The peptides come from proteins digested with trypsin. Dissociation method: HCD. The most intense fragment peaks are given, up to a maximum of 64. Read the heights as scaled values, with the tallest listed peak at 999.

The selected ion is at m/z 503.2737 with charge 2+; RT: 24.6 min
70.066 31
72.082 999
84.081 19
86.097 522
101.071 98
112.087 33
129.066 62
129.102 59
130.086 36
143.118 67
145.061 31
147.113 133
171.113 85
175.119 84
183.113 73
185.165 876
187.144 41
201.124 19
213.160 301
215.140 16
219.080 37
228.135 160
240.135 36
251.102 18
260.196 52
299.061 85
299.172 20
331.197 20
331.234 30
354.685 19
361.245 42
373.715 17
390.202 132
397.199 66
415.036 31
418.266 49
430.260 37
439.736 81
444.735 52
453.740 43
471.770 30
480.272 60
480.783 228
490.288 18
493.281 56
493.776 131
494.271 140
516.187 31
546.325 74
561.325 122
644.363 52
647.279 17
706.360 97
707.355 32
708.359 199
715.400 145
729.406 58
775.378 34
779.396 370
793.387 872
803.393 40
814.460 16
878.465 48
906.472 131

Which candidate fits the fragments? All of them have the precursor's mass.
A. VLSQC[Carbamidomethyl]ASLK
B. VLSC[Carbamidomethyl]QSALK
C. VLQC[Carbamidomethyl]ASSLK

The peptide is VLSC[Carbamidomethyl]QSALK (B). In terms of matched b and y ions, the counts are 9 for A, 11 for B and 7 for C.

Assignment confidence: 0.99
Ions assigned: {"immonium V": 72.082, "a2": 185.165, "y7": 793.387, "immonium L/I": 86.097, "b2": 213.160, "p-H2O^2+": 494.271, "y1": 147.113, "y8": 906.472, "immonium Q": 101.071, "y6": 706.360, "y5": 546.325, "y7^2+": 397.199, "y1-H2O": 129.102, "y2": 260.196, "y8-H2O^2+": 444.735, "y4": 418.266, "y8^2+": 453.740, "y1-NH3": 130.086, "y7-H2O": 775.378, "y3": 331.234, "y4-NH3^2+": 201.124, "immonium K-NH3": 84.081}
Probable co-eluting peptide: GAVAM[Oxidation]AETLK/2 at m/z 503.77, with b2 129.066, b3 228.135, b4 299.172, y3 361.245, y4 490.288, y5 561.325, y6 708.359, y7 779.396, y8 878.465